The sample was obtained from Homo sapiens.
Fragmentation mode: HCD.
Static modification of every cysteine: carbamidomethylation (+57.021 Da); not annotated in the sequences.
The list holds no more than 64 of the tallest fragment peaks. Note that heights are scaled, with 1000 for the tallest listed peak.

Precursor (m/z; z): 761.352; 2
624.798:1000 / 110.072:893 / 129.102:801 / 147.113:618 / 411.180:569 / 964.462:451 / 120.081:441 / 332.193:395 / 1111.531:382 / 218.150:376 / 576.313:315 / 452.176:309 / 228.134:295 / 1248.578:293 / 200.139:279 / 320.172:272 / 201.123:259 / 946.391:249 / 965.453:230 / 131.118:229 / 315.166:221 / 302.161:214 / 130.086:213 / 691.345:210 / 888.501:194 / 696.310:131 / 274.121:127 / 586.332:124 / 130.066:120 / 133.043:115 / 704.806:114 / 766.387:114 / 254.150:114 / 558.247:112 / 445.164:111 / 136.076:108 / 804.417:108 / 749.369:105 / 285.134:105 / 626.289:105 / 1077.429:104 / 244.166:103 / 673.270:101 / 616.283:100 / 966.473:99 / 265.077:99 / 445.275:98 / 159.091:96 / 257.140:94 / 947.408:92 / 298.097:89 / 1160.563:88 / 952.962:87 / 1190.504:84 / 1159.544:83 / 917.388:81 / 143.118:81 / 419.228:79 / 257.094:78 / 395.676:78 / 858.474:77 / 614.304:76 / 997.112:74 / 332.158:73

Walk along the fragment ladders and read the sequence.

The precursor at m/z 761.352 with charge 2+ has a neutral mass of 1520.689 Da.

y ions, from the C-terminus, starting at water plus a proton (19.018):
y1 147.113: +128.095 = K
y2 218.150: +71.037 = A
y3 332.193: +114.043 = N
y4 445.275: +113.082 = L/I
y5 576.313: +131.038 = M
y6 691.345: +115.032 = D
y7 804.417: +113.072 = L/I
y8 964.462: +160.045 = C(+57.02)
y9 1111.531: +147.069 = F
y10 1248.578: +137.047 = H
End of the y ladder to MH+: 273.12 = possibly C(+57.02) + L/I, or S + W

Here is the b series, read from the N-terminus and starting from a proton (1.007):
b2 274.121: +273.114 = possibly C(+57.02) + L/I, or S + W
b3 411.180: +137.059 = H
b4 558.247: +147.067 = F
b? 946.391: +388.144 = an unresolved gap
b? 1077.429: +131.038 = M
b? 1190.504: +113.075 = L/I
MH+ less water exceeds the last b ion by 313.18, corresponding to an unresolved gap

Together the steps give {273.114}HFCLDMLNAK, with each open stretch written as its mass. L is written for L/I.

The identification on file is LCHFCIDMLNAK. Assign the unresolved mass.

Gap 273.114 -> LC[Carbamidomethyl] (273.115)
Whole peptide: calculated 1520.694 Da, measured 1520.689.

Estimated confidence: 99%
Peak assignments: 147.113 y1 +K, 218.150 y2 +A, 332.193 y3 +N, 445.275 y4 +L, 576.313 y5 +M, 691.345 y6 +D, 804.417 y7 +I, 964.462 y8 +C, 1111.531 y9 +F, 1248.578 y10 +H, 624.798 y10²⁺, 704.806 y11²⁺ +C, 274.121 b2 +LC, 411.180 b3 +H, 558.247 b4 +F, 946.391 b7 +CID, 1077.429 b8 +M, 1190.504 b9 +L, 129.102 y1-H2O, 130.086 y1-NH3, 200.139 y2-H2O, 201.123 y2-NH3, 315.166 y3-NH3, 616.283 y10-NH3²⁺, 696.310 y11-NH3²⁺, 228.134 int LN, 257.140 int HF-CO, 285.134 int HF, 298.097 int CH, 445.164 int CHF, 110.072 imm(H), 120.081 imm(F), 133.043 imm(C(cam))